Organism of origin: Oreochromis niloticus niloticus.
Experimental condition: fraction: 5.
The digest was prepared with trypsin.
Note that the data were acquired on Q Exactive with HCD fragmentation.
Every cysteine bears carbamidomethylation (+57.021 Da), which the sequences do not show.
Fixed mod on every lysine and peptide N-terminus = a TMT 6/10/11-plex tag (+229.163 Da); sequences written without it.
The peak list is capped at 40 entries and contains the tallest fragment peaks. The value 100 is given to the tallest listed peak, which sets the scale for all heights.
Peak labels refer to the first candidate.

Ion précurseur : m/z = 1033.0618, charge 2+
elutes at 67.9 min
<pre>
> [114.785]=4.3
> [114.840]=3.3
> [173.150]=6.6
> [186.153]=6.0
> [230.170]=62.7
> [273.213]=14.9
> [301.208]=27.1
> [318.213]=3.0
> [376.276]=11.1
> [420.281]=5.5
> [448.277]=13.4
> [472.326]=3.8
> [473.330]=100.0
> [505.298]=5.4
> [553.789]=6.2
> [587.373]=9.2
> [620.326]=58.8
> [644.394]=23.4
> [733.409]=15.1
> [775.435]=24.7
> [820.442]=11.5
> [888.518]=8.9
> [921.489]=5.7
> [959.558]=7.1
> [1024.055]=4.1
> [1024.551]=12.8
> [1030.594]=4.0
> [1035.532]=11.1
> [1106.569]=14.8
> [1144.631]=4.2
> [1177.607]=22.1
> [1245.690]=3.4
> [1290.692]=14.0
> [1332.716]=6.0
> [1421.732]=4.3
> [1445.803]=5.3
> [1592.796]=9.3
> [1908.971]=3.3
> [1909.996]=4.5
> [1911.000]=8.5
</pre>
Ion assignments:
230.170,whole tag
273.213,a1
301.208,b1
376.276,y1
420.281,a2
448.277,b2
473.330,y2
505.298,b3
587.373,y3
620.326,b4
644.394,y4
733.409,b5
775.435,y5
820.442,b6
888.518,y6
921.489,b7
959.558,y7
1024.055,precursor-H2O²⁺
1024.551,precursor-NH3²⁺
1030.594,y8
1035.532,b8
1106.569,b9
1144.631,y9
1177.607,b10
1245.690,y10
1290.692,b11
1332.716,y11
1421.732,b12
1445.803,y12
1592.796,b14
Peptide: AFGDLSTNAAIMGNPK
Match confidence: 0.99
Mods: only the fixed ones
Chemical formula: C85[13C]8H151N21[15N]2O27S
Calculated mass: 2064.1080 Da
Matched intensity: 91%
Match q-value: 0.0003
Protein's organism: Oreochromis niloticus
Measured neutral mass: 2064.109 Da